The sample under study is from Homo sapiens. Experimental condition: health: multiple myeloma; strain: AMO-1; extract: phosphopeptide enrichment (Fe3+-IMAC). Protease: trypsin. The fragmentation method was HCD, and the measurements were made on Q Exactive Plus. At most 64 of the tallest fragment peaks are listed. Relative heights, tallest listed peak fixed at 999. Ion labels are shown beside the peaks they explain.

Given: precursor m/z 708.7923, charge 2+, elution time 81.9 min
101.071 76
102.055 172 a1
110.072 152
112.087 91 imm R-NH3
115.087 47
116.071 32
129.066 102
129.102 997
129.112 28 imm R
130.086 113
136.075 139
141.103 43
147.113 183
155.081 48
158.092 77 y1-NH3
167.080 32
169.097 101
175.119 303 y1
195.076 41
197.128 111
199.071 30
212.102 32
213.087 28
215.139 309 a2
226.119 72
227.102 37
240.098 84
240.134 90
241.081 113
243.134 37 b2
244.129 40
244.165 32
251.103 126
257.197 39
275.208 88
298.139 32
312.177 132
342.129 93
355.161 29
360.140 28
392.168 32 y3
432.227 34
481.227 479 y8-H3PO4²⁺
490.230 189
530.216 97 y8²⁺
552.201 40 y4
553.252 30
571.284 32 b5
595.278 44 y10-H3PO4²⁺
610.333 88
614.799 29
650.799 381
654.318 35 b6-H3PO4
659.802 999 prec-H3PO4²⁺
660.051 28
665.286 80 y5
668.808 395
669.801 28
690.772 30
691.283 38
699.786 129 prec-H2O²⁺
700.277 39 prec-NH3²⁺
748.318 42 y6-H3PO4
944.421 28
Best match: ELDGRT(+79.97)LC(+57.02)GC(+57.02)R
Confidence: 99%
Other contenders: n/a
Calculated mass: 1415.5687 Da | Error: +1.0 ppm | Backbone bonds with an ion: 7 of 10 | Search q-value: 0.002 | Neutral mass: 1415.570 Da